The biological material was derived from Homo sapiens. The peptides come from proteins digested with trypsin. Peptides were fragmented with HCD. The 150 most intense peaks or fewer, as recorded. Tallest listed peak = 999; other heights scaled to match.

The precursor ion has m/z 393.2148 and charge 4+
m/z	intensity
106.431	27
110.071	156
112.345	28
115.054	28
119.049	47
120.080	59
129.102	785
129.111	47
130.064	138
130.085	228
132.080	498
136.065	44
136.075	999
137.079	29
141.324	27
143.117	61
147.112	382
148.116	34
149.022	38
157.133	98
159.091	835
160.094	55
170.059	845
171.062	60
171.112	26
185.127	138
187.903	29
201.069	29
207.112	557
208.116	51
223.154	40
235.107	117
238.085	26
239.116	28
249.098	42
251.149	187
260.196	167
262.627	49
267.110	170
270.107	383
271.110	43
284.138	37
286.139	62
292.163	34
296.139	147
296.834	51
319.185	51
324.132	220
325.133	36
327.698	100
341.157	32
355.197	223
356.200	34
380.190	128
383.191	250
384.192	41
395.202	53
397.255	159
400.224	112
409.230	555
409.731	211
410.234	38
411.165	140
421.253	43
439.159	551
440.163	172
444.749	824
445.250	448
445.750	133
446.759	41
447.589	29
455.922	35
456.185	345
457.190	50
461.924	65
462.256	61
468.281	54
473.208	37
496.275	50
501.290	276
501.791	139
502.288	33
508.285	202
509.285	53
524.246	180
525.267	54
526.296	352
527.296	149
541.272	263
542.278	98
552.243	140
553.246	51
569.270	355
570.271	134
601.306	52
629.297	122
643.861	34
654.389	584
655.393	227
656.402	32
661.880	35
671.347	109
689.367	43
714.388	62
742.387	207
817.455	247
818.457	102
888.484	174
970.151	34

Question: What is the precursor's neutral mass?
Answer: 1568.830 Da, the result of (m/z minus 1.00728) times 4.

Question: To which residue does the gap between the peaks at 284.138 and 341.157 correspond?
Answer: A residue mass of 57.021, that of glycine (G), matches the observed gap of 57.019.

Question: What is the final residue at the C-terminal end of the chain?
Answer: Lysine, written K.

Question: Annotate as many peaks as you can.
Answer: 147.11 = y1 +K; 260.20 = y2 +L; 397.26 = y3 +H; 526.30 = y4 +E; 654.39 = y5 +K; 327.70 = y5(2+); 817.46 = y6 +Y; 409.23 = y6(2+); 888.48 = y7 +A; 444.75 = y7(2+); 296.83 = y7(3+); 501.29 = y8(2+) +L; 643.86 = y11(2+) +GDI; 461.92 = y12(3+) +P; 284.14 = b2 +WP; 341.16 = b3 +G; 456.19 = b4 +D; 569.27 = b5 +I; 129.10 = y1-H2O; 130.09 = y1-NH3; 508.29 = y4-H2O; 319.19 = y5-NH3(2+); 400.22 = y6-H2O(2+); 541.27 = a5; 157.13 = internal LA-CO; 185.13 = internal LA; 207.11 = internal AY-CO; 223.15 = internal HL-CO; 235.11 = internal AY; 249.10 = internal EH-H2O; 251.15 = internal HL; 267.11 = internal EH; 270.11 = internal PGD; 286.14 = internal GDI; 292.16 = internal YK; 380.19 = internal EHL; 383.19 = internal PGDI; 395.20 = internal KEH; 496.28 = internal PGDIL; 110.07 = imm. H; 136.08 = imm. Y; 159.09 = imm. W; 137.08 = imm. Y 13C; 148.12 = y1 13C; 160.09 = imm. W 13C; 208.12 = internal AY-CO 13C; 271.11 = internal PGD 13C; 384.19 = internal PGDI 13C; 409.73 = y6(2+) 13C; 410.23 = y6(2+) 13C2; 445.25 = y7(2+) 13C; 445.75 = y7(2+) 13C2; 457.19 = b4 13C; 462.26 = y12(3+) 13C; 501.79 = y8(2+) 13C; 509.29 = y4-H2O 13C; 527.30 = y4 13C; 542.28 = a5 13C; 570.27 = b5 13C; 655.39 = y5 13C; 656.40 = y5 13C2; 818.46 = y6 13C

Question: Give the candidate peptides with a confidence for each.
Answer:
1) WPGDILAYKEHLK	0.99

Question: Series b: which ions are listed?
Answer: b2, b3, b4 and b5.

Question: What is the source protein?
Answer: ATP-binding cassette sub-family F member 2 (ABCF2, Q9UG63), residues 594 to 606.

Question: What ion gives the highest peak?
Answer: m/z 136.075: imm. Y, the immonium ion of tyrosine.

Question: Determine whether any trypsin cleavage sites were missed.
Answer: Yes, 1: after K9.